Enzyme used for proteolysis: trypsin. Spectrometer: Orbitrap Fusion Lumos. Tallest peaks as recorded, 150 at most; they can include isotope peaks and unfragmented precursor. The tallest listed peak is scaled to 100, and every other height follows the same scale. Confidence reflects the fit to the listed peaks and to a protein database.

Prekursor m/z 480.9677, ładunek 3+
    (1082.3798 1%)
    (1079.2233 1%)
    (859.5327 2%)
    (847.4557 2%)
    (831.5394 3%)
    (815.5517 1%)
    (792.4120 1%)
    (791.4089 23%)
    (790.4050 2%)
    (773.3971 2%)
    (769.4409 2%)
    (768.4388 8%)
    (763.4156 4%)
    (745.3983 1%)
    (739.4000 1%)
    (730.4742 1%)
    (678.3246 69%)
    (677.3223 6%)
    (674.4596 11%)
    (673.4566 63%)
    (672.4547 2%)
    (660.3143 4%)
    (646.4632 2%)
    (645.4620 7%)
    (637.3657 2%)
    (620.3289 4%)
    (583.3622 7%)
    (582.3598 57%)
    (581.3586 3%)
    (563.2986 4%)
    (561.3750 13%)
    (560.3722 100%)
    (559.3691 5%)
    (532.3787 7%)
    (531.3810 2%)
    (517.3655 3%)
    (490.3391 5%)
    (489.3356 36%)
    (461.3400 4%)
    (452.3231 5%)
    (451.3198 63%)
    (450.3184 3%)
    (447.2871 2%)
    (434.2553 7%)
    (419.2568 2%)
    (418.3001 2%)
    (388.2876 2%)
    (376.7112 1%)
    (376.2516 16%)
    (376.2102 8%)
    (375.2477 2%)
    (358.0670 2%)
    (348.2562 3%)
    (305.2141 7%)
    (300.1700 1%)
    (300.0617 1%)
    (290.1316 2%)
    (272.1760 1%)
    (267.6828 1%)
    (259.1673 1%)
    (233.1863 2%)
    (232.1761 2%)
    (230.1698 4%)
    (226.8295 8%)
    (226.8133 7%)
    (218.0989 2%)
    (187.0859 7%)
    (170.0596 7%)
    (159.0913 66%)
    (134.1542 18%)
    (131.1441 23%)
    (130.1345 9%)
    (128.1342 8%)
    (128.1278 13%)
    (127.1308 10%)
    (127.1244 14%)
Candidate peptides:
1) [TMTpro]-ALALWMK[TMTpro]: confident, 98%
Molecular formula: C56[13C]14H115N11[15N]4O14S
Calculated mass: 1439.8820 Da
Share of listed intensity explained: 74%
Bond coverage: 6 of 6
Observed mass: 1439.881 Da
Stretches of unproven order: none
Peaks accounted for: y1 451.3198, y2 582.3598, y3 768.4388, b1 376.2516, b2 489.3356, b3 560.3722, b4 673.4566, b5 859.5327, y3-NH3++ 376.2102, a1 348.2562, a2 461.3400, a3 532.3787, a4 645.4620, a5 831.5394, int. LW-CO 272.1760, int. LW 300.1700, immonium W 159.0913, cleaved tag 305.2141, reporter 127.1244, reporter 127.1308, reporter 128.1278, reporter 128.1342, reporter 130.1345, reporter 131.1441, reporter 134.1542, y3-NH3++ M+1 376.7112, y1 M+1 452.3231, b2 M+1 490.3391, b3 M+1 561.3750, y2 M+1 583.3622, a4 M+1 646.4632, b4 M+1 674.4596, y3 M+1 769.4409